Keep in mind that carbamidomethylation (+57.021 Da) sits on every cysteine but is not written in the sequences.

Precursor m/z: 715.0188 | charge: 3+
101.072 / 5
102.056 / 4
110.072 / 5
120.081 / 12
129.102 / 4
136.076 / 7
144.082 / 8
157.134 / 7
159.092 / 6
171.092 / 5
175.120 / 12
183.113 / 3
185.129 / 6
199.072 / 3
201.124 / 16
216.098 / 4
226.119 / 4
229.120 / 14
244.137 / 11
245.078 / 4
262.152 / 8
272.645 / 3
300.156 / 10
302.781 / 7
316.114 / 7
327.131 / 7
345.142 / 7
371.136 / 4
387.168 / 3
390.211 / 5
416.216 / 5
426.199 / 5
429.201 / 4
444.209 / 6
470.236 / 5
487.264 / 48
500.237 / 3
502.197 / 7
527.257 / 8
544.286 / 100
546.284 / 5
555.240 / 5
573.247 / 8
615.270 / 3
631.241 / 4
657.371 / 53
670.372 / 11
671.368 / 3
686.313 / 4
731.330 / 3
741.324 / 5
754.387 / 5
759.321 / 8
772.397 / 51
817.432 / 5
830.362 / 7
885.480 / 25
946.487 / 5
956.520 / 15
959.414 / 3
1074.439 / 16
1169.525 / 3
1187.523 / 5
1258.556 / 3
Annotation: y1 +R at 175.120 | y2 +S at 262.152 | y3 +Q at 390.211 | y4 +P at 487.264 | y4++ at 244.137 | y5 +G at 544.286 | y5++ at 272.645 | y6 +L at 657.371 | y7 +D at 772.397 | y8 +L at 885.480 | y9 +A at 956.520 | b3 +AGS at 216.098 | b4 +E at 345.142 | b5 +V at 444.209 | b6 +E at 573.247 | b8 +WA at 830.362 | b9 +E at 959.414 | b10 +D at 1074.439 | b11 +L at 1187.523 | b12 +A at 1258.556 | y4-NH3 at 470.236 | y5-NH3 at 527.257 | y7-H2O at 754.387 | b4-H2O at 327.131 | b5-H2O at 426.199 | b6-H2O at 555.240 | b7-H2O at 741.324 | b11-H2O at 1169.525 | a2 at 101.072 | a5 at 416.216 | int LA-CO at 157.134 | int LA at 185.129 | int EV-CO at 201.124 | int PQ at 226.119 | int EV at 229.120 | int ED at 245.078 | int DLA at 300.156 | int AED at 316.114 | int EWA at 387.168 | int AEDL at 429.201 | int WAED at 502.197 | imm. E at 102.056 | imm. W at 159.092
Best match: AGSEVEWAEDLALDLGPQSR - almost certain, 99%
Modified residues: none
Chemical formula: C92H143N25O34
Bond coverage: 16 of 19
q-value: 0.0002
Source protein: C2CD2-like (C2cd2l, F7EUW3)
Protein's organism: Rattus norvegicus
Precursor neutral mass: 2142.035 Da

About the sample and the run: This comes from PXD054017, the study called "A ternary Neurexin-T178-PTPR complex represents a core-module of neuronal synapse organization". The study covers Mus musculus and Rattus norvegicus. Proteins were cut into peptides with trypsin. Fragmentation = HCD.